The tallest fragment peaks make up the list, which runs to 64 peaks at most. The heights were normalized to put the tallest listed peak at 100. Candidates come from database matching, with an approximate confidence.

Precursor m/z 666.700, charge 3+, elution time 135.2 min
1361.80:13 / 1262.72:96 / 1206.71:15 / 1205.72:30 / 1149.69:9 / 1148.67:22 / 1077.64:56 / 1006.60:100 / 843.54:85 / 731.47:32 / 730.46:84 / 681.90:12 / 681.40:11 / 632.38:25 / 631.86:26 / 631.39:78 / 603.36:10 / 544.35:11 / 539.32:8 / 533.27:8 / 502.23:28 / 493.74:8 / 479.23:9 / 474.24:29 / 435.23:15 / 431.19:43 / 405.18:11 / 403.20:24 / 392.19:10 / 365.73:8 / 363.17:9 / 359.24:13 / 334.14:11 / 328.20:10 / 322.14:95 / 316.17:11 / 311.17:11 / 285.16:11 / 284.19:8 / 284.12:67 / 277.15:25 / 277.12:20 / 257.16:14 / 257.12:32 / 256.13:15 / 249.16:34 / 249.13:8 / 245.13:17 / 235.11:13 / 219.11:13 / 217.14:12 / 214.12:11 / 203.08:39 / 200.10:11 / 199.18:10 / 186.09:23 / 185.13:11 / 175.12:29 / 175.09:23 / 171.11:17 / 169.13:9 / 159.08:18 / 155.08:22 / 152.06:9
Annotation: {"y1": 175.12, "y3": 359.24, "y4": 544.35, "y5": 631.39, "y6": 730.46, "y6++": 365.73, "y7": 843.54, "y8": 1006.60, "y9": 1077.64, "y9++": 539.32, "y10": 1148.67, "y11": 1205.72, "y11++": 603.36, "y12": 1262.72, "y12++": 631.86, "y13": 1361.80, "y13++": 681.40, "b2": 159.08, "b3": 322.14, "b4": 435.23, "int(AV)": 171.11, "int(MA-CO)": 175.09, "int(AI)": 185.13, "int(GGA)": 186.09, "int(GAA)": 200.10, "int(MA)": 203.08, "int(VGG)": 214.12, "int(LM-CO)": 217.14, "int(AY)": 235.11, "int(LM)": 245.13, "int(YL-CO)": 249.16, "int(GGAA)": 257.12, "int(YL)": 277.15, "int(AVGG)": 285.16, "int(LMA)": 316.17, "int(AYLM)": 479.23, "y13++ isotope": 681.90}
Top hit: SAYLMAVGGAAYLVSK[Carbamidomethyl]AIR
Confidence: 90%
Calculated monoisotopic mass: 1997.0768 Da
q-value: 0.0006
Protein match: Fumarate hydratase class I (fumA, Q1LL24)
Location: 447-465
Neutral mass: 1997.078 Da
Order not fixed by the main ion series: S1-A2, M5-A6, A17-I18

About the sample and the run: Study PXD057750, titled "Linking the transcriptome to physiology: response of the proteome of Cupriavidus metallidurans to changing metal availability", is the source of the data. The biological source of the sample is Cupriavidus metallidurans CH34. Experimental condition: medium: Tris-buffered mineral salt medium with sodium gluconate. Cleavage enzyme: trypsin. Note that the data were acquired on Orbitrap Exploris 480 with HCD fragmentation.